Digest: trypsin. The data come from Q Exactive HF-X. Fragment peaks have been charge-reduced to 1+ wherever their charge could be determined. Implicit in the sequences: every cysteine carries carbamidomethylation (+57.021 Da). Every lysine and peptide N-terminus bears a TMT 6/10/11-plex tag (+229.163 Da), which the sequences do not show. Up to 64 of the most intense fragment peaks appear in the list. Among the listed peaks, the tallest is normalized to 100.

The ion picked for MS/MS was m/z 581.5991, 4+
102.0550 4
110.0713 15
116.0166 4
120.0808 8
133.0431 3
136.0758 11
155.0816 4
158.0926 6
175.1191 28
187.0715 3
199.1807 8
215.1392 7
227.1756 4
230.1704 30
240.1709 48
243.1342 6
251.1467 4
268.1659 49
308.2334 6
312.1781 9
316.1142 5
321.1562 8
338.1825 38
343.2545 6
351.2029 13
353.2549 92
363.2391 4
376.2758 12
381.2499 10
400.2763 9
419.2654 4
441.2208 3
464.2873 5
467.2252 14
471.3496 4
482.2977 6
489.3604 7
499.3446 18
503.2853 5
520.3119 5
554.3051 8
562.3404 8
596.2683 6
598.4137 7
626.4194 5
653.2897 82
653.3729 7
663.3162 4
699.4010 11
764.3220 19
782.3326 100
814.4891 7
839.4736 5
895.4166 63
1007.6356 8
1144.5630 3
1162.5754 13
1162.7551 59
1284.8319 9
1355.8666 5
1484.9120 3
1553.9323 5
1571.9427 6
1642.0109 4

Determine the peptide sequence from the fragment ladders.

A precursor at m/z 581.5991 with charge 4+ means a neutral mass of 2322.367 Da.

The y ions, taken from the C-terminus, build up from water plus a proton (19.018):
y1 175.1191: +156.1013 = R
y2 312.1781: +137.0590 = H
y3 441.2208: +129.0427 = E
y4 554.3051: +113.0843 = L/I
y5 653.3729: +99.0678 = V
y7 839.4736: +186.1007 = possibly S + V
Last y ion to MH+: 1483.90 = an open gap

Beginning at a proton (1.007), read the b ions from the N-terminus:
b2 400.2763: +399.2690 = possibly A + V, or G + L/I, after taking off the terminal +229.16
b3 499.3446: +99.0683 = V
b4 598.4137: +99.0691 = V
b6 814.4891: +216.0754 = possibly D + T, or E + S
b8 1284.8319: +470.3428 = possibly K(+229.16) + L/I
b9 1355.8666: +71.0347 = A
b10 1484.9120: +129.0454 = E
b11 1571.9427: +87.0307 = S

The complement of y 653.3729 lies 99.07 from b 1571.9427: V

The steps fix {399.2690}VV{216.0754}{470.3428}AESVVLEHR, where a mass stands for residues that they leave open. Mass does not tell L from I, so L stands for either.

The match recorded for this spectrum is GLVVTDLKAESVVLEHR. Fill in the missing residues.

The gap of 399.2690 is [+229.1629]-GL, calculated 399.268.
The gap of 216.0754 is TD, calculated 216.075.
The gap of 470.3428 is LK[+229.1629], calculated 470.342.
Its calculated mass is 2322.368 Da, and the precursor gives 2322.367.

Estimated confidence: high, 98%
Fragment matches: 175.12 y1 | 312.18 y2 | 441.22 y3 | 554.31 y4 | 653.37 y5 | 839.47 y7 | 400.28 b2 | 499.34 b3 | 598.41 b4 | 814.49 b6 | 1284.83 b8 | 1355.87 b9 | 1484.91 b10 | 1571.94 b11 | 158.09 y1-NH3 | 1553.93 b11-H2O | 471.35 a3 | 102.06 E immonium | 110.07 H immonium | 230.17 tag ion